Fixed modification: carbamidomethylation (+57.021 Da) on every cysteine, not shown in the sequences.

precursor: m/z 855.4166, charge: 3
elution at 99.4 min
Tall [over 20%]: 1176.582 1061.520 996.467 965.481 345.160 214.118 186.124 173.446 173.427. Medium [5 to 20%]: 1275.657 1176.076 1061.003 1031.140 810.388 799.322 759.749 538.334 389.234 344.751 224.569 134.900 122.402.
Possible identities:
1. NVMVLQDENFVSKEEFHEIEK (60%)
Precursor neutral mass: 2563.228 Da
Ion assignments:
* 389.234 = y3 +IEK
* 1061.003 = y17(2+)
* 1176.076 = y19(2+) +MV
* 214.118 = b2 +NV
* 345.160 = b3 +M
* 186.124 = a2
* 1176.582 = y19(2+) 13C

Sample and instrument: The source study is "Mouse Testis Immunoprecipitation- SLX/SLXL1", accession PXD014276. Organism(s): Mus musculus. The sample: material: testis lysate; treatment: SLX/SLXL1 antibody immunoprecipitation. Protease used: trypsin. Note that fragmentation was by HCD.